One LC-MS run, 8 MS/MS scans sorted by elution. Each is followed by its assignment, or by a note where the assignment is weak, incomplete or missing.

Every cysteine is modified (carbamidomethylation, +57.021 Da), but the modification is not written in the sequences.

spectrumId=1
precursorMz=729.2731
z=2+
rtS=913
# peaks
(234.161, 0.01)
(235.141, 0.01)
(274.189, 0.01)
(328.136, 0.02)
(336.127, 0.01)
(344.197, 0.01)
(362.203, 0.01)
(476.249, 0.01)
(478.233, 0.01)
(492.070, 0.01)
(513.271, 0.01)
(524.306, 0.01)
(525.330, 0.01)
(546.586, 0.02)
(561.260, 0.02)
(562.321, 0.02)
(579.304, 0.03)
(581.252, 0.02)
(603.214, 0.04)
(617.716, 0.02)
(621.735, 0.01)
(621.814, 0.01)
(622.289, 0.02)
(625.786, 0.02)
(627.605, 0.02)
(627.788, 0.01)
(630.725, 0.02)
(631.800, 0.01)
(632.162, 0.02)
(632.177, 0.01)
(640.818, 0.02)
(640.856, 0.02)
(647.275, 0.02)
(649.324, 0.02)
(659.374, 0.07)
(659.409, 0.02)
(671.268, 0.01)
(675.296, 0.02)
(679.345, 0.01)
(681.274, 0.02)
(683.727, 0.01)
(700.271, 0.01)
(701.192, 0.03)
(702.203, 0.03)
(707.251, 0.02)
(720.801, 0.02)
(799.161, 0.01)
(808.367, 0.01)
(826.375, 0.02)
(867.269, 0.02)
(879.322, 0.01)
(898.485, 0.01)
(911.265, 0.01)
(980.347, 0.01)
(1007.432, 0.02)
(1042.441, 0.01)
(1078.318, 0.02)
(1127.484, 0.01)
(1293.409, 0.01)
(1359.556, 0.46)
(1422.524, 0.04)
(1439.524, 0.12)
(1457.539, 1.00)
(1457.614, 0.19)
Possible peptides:
- [Gln->pyro-Glu]-QSHS[Phospho]ES[Phospho]PSLQSK (moderate)
- [Gln->pyro-Glu]-QS[Phospho]HSES[Phospho]PSLQSK (very weak)
The site of the modification is ambiguous.
Explained peaks (first sequence):
* 362.20 = y(3) +QSK
* 562.32 = y(5) +SL
* 659.37 = y(6) +P
* 826.38 = y(7) +S[Phospho]
* 336.13 = b(3) +[Gln->pyro-Glu]-QSH
* 632.18 = b(5) +S[Phospho]E
* 799.16 = b(6) +S[Phospho]
* 344.20 = y(3)-H2O
* 808.37 = y(7)-H2O
* 581.25 = y(10)-H3PO4^2
* 621.74 = y(10)-NH3^2
* 701.19 = b(6)-H3PO4
* 1078.32 = b(9)-H2O
* 1293.41 = b(11)-H2O
* 1457.54 = p

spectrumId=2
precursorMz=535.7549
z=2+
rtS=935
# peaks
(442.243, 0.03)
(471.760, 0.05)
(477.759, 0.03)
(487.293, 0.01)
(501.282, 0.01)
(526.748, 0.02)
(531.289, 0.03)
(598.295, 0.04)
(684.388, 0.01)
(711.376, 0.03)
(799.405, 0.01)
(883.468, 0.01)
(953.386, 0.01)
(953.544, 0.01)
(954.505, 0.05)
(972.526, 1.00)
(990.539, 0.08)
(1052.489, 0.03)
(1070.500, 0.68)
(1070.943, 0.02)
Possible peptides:
- RLGDS[Phospho]SLSR (weak)
- RLGDSS[Phospho]LSR (very weak)
The site of the modification is ambiguous.
Explained peaks (first sequence):
* 442.24 = b(4)
* 531.29 = y(5)-H3PO4
* 598.30 = b(6)-H3PO4
* 711.38 = b(7)-H3PO4
* 526.75 = p-H2O^2
* 1070.50 = p

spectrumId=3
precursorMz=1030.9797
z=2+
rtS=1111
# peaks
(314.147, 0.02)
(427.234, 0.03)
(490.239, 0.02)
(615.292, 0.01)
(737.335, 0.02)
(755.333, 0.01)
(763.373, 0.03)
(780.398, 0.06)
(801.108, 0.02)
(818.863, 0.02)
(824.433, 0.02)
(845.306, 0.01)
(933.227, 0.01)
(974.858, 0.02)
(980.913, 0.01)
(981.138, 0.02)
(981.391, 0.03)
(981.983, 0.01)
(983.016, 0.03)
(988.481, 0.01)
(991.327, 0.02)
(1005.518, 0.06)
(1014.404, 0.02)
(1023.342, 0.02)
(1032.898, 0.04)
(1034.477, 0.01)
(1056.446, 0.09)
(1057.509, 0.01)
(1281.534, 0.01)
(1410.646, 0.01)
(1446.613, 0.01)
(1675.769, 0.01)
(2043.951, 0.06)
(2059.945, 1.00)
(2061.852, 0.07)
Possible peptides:
- IGQQPQQPGAPPQQDYT[Phospho]K (very weak)
- IGQQPQQPGAPPQQDY[Phospho]TK (very weak)
The site of the modification is ambiguous.
Explained peaks (first sequence):
* 1056.45 = y(8)
* 427.23 = b(4)
* 780.40 = b(7) +PQQ
* 1005.52 = b(10) +PGA
* 845.31 = y(6)-NH3
* 763.37 = b(7)-NH3
* 988.48 = b(10)-NH3
* 981.98 = p-H3PO4^2

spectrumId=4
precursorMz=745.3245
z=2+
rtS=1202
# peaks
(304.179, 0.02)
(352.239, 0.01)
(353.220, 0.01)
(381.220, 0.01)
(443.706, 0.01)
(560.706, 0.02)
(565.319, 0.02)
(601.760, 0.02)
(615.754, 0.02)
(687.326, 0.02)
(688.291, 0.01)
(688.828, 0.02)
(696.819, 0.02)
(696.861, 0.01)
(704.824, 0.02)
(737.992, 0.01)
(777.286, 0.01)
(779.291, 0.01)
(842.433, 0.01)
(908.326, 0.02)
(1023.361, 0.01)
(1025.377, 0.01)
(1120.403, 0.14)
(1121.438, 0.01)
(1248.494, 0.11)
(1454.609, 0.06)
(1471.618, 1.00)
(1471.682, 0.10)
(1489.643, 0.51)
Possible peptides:
- QIKPDMETY[Phospho]ER (very strong)
Explained peaks:
* 777.29 = y(5)
* 908.33 = y(6) +M
* 1023.36 = y(7) +D
* 1120.40 = y(8) +P
* 560.71 = y(8)^2
* 1248.49 = y(9) +K
* 615.75 = y(9)-H2O^2
* 352.24 = b(3)-H2O
* 353.22 = b(3)-NH3
* 1489.64 = p

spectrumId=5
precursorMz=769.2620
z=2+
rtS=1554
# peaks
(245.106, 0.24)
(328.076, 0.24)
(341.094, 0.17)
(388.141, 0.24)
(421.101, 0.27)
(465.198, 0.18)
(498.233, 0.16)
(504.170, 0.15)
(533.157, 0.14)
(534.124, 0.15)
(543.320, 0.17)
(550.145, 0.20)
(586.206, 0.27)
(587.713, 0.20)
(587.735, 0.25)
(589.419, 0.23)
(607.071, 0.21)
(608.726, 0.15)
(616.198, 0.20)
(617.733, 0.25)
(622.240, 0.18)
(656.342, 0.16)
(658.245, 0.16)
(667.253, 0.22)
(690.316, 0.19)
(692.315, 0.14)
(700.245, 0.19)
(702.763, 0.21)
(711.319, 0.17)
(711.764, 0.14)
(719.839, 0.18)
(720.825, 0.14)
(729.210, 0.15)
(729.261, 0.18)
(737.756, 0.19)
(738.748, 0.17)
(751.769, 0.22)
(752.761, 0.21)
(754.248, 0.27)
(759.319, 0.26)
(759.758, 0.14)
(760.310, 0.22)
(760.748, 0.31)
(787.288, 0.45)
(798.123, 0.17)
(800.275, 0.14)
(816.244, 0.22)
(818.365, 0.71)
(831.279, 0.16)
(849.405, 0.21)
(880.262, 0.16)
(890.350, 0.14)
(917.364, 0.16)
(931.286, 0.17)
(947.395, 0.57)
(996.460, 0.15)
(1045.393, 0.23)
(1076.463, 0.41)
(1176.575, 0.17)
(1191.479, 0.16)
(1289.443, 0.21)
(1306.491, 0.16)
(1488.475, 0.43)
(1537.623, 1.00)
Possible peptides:
- YVIS[Phospho]DEEEEDDD (very strong)
Explained peaks:
* 880.26 = y(7)
* 658.25 = b(5)
* 787.29 = b(6) +E
* 1289.44 = b(10)
* 947.40 = b(8)-H3PO4
* 1191.48 = b(10)-H3PO4
* 1306.49 = b(11)-H3PO4
* 760.75 = p-NH3^2

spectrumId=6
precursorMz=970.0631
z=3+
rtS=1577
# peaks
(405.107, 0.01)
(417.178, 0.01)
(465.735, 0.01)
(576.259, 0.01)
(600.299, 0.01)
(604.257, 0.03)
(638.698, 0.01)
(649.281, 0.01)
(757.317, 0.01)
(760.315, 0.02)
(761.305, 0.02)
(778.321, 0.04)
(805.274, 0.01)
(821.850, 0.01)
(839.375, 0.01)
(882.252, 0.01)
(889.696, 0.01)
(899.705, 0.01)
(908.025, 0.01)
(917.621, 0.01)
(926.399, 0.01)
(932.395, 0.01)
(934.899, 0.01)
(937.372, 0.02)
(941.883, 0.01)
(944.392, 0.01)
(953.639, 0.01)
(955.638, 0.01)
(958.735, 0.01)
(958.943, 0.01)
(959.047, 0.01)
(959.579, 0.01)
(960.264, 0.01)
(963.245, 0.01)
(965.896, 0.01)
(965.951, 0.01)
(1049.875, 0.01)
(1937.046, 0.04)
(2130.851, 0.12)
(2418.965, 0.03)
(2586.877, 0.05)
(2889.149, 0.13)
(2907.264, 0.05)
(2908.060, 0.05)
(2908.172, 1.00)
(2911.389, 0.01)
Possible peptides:
- VDSSTNSSPS[Phospho]PQQSESLS[Phospho]PAHTSDFR (very weak)
- VDSSTNSSPS[Phospho]PQQSESLSPAHTS[Phospho]DFR (very weak)
- VDSSTNSSPS[Phospho]PQQSESLSPAHT[Phospho]SDFR (very weak)
- VDSSTNSSPS[Phospho]PQQSES[Phospho]LSPAHTSDFR (very weak)
The site of the modification is ambiguous.
Explained peaks (first sequence):
* 649.28 = y(11)^2
* 757.32 = y(13)^2 +SE
* 2130.85 = y(18)
* 2418.97 = y(21) +NSS
* 604.26 = b(6)
* 778.32 = b(8) +SS
* 600.30 = y(11)-H3PO4^2
* 760.32 = b(8)-H2O
* 944.39 = b(10)-H3PO4
* 576.26 = a(6)
* 2908.17 = p

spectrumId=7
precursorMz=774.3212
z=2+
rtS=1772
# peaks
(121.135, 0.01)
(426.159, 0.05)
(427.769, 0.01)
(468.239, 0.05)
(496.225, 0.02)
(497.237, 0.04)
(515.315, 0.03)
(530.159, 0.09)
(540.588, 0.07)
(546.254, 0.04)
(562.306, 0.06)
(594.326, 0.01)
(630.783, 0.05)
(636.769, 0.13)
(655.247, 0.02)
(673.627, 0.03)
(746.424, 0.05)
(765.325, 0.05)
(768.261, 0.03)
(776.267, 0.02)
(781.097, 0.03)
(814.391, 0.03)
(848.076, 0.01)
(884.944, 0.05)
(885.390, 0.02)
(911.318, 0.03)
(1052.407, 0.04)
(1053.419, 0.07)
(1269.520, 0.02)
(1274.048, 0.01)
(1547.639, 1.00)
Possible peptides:
- VGMAHPYES[Phospho]WYK (moderate)
- VGMAHPYESWY[Phospho]K (very weak)
The site of the modification is ambiguous.
Explained peaks (first sequence):
* 496.23 = b(5)
* 885.39 = b(8) +PYE
* 1052.41 = b(9) +S[Phospho]
* 546.25 = y(8)-H3PO4^2
* 468.24 = a(5)
* 765.33 = p-H2O^2
* 1547.64 = p

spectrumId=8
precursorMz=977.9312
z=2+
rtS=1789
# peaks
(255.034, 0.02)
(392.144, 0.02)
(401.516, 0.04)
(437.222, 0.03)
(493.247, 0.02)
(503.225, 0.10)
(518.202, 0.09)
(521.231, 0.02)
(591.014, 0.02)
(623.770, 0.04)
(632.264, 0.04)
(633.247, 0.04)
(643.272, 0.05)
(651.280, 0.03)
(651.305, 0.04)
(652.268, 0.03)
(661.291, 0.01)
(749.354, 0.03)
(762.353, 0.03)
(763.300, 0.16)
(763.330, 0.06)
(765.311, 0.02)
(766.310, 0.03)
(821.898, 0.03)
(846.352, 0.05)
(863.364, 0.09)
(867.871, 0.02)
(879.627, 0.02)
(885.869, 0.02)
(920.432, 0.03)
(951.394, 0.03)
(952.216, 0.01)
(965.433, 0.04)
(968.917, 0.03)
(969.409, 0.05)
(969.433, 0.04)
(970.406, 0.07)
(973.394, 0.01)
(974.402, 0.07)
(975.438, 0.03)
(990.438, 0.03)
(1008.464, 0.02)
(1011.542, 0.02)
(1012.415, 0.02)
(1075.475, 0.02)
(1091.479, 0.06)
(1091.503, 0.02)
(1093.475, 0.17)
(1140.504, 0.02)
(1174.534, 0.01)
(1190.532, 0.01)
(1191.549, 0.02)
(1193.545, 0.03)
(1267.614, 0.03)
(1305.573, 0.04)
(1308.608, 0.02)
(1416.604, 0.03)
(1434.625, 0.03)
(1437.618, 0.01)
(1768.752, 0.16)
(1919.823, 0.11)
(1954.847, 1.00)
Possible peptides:
- NASTFEDVTQVSSAY[Phospho]QK (very strong)
Explained peaks:
* 518.20 = y(3) +Y[Phospho]QK
* 763.30 = y(6) +SSA
* 990.44 = y(8) +QV
* 1091.48 = y(9) +T
* 1190.53 = y(10) +V
* 1305.57 = y(11) +D
* 1434.63 = y(12) +E
* 521.23 = b(5)
* 765.31 = b(7) +ED
* 965.43 = b(9) +VT
* 1093.48 = b(10) +Q
* 973.39 = y(8)-NH3
* 1416.60 = y(12)-H2O
* 503.23 = b(5)-H2O
* 632.26 = b(6)-H2O
* 633.25 = b(6)-NH3
* 846.35 = b(8)-H2O
* 1075.48 = b(10)-H2O
* 1174.53 = b(11)-H2O
* 968.92 = p-H2O^2
* 969.41 = p-NH3^2
* 1954.85 = p
* 392.14 = int. FED

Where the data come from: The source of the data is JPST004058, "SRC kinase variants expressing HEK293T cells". The biological material was derived from Homo sapiens. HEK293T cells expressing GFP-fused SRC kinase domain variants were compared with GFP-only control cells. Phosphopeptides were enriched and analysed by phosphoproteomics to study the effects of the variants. Conditions of this sample: strain: HEK293T; material: cell lysate; extract: TiO2 phosphopeptide enrichment. For digestion, trypsin was used.